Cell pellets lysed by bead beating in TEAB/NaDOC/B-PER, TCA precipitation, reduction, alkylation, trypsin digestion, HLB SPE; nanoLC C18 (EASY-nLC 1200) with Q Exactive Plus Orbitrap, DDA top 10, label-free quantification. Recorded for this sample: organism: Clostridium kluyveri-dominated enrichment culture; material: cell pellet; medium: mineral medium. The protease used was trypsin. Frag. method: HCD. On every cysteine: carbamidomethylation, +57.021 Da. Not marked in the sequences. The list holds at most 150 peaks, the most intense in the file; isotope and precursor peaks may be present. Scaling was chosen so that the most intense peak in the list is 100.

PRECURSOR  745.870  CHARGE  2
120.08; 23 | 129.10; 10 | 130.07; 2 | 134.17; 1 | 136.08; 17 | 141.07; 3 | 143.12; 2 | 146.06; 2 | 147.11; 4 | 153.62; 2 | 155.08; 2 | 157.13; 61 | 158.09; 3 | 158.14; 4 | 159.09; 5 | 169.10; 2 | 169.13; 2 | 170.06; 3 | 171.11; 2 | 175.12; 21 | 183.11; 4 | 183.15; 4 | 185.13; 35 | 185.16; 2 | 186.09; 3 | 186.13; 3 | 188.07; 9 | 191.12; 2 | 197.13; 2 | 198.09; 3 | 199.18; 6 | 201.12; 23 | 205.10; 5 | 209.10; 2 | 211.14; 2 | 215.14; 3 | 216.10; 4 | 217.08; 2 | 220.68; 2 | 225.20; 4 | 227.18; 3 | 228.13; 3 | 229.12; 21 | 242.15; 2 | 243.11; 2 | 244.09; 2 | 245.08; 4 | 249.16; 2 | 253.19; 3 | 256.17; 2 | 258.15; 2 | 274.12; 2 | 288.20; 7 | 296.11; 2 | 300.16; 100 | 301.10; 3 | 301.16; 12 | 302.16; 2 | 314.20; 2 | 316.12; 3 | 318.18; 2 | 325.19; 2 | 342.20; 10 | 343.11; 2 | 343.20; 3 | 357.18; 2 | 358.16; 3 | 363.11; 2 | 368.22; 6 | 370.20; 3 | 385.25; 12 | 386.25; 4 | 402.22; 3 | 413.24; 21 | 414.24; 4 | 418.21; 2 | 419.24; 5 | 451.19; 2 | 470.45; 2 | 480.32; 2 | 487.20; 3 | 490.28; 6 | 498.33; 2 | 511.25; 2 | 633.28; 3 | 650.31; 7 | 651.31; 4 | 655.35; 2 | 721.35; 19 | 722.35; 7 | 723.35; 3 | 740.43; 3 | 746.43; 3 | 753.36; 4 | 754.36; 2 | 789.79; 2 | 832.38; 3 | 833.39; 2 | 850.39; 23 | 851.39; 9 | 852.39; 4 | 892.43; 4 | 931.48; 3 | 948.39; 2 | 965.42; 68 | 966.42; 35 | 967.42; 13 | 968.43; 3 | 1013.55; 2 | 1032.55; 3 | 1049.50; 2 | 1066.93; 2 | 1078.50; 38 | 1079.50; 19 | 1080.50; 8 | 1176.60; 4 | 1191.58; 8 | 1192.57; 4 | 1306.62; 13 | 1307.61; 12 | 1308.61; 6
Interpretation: AIDLIDEACAMIR
Confidence in the match: near certain
Other possibilities: nothing close
Modifications: only the fixed ones
Matched intensity: 73%
Measured neutral mass: 1489.725 Da
Residues the ladder does not order: A1-I2
Peaks accounted for:
157.13 a(2)
158.09 y(1)-NH3
158.14 a(2) M+1
175.12 y(1)
185.13 b(2)
186.13 b(2) M+1
199.18 int(LI-CO)
201.12 int(ID-CO)
217.08 int(DE-CO)
227.18 int(LI)
229.12 int(ID)
245.08 int(DE)
288.20 y(2)
300.16 b(3)
301.16 b(3) M+1
302.16 b(3) M+2
316.12 int(DEA)
342.20 int(IDL)
343.20 int(IDL) M+1
363.11 int(CAM)
385.25 a(4)
386.25 a(4) M+1
402.22 y(3)-NH3
413.24 b(4)
414.24 b(4) M+1
419.24 y(3)
490.28 y(4)
633.28 y(5)-NH3
650.31 y(5)
651.31 y(5) M+1
721.35 y(6)
722.35 y(6) M+1
723.35 y(6) M+2
832.38 y(7)-H2O
833.39 y(7)-H2O M+1
850.39 y(7)
851.39 y(7) M+1
852.39 y(7) M+2
948.39 y(8)-NH3
965.42 y(8)
966.42 y(8) M+1
967.42 y(8) M+2
968.43 y(8) M+3
1078.50 y(9)
1079.50 y(9) M+1
1080.50 y(9) M+2
1191.58 y(10)
1306.62 y(11)